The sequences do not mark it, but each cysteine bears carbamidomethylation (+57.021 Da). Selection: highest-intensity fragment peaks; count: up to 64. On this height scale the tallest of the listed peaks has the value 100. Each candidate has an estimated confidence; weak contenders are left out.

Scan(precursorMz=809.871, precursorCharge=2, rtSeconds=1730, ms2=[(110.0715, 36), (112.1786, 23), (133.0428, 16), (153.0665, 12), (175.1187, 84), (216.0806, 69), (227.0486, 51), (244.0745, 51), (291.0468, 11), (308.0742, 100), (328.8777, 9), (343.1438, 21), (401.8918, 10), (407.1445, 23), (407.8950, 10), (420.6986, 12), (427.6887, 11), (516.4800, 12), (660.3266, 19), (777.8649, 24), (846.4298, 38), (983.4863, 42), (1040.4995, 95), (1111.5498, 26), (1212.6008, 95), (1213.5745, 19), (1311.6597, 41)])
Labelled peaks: 110.07 is H immonium, 133.04 is a1+, 175.12 is y1+, 244.07 is b2-CH4SO+, 308.07 is b2+, 343.14 is b3-CH4SO+, 407.14 is b3+, 660.33 is y5+, 777.86 is precursor-CH4SO++, 846.43 is y7+, 983.49 is y8+, 1040.50 is y9+, 1111.55 is y10+, 1212.60 is y11+, 1311.66 is y12+
Proposed peptide: CM[Oxidation]VTAGHSVEQLDR, 99%
Explained intensity: 74%
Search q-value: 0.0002
Protein: 8-amino-7-ketopelargonate synthase (TPE_1885, S6A8S9)
Position in protein: 361-374
Order taken from the database: C1-M2, S8-V9, E10-D13

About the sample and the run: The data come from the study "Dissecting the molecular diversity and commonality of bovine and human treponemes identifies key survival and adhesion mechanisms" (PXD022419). Sample details: organism: Treponema pedis; material: cell pellet. The proteins had been digested by trypsin. The spectra were recorded on Q Exactive.